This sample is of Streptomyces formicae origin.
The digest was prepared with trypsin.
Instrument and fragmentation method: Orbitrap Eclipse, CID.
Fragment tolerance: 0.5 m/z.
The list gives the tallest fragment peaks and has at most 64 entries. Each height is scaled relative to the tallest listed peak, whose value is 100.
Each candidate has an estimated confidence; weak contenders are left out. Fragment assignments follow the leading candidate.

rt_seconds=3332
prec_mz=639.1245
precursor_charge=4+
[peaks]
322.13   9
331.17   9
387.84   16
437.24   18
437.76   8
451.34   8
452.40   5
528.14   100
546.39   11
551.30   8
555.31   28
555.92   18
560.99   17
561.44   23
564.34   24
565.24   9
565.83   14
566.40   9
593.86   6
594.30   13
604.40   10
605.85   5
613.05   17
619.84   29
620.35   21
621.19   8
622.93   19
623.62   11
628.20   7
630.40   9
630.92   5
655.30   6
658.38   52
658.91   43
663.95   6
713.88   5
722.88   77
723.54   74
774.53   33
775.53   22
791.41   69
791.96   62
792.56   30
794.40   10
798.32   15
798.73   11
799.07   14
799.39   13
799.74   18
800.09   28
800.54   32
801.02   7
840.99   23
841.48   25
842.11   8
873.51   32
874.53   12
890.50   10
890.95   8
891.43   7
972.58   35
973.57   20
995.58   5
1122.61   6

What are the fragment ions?
y1: 451.34
y12+++: 528.14
b3-H2O or b8-H2O++: 546.39
b8++ or y13-H2O+++: 555.31
b3: 564.34
y8++: 565.83
y14+++: 594.30
b9++: 619.84
y9++: 622.93
b10++: 655.30
y10++: 658.38
y11-H2O++: 713.88
y11++: 722.88
b5: 774.53
b5 M+1: 775.53
y12++: 791.41
y13++: 841.48
b6: 873.51
y14++: 890.50
b7: 972.58
b7 M+1: 973.57

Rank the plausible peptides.
(tmtpro)-TGTPIVVHEANARPGLANK(tmtpro) (99%)

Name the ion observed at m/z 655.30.
The ion b10++ accounts for m/z 655.30: the first 10 residues (TGTPIVVHEA), charge 2+.

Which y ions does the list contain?
y1, y8, y9, y10, y11, y12, y13 and y14.

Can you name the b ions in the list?
b3, b5, b6, b7, b9 and b10.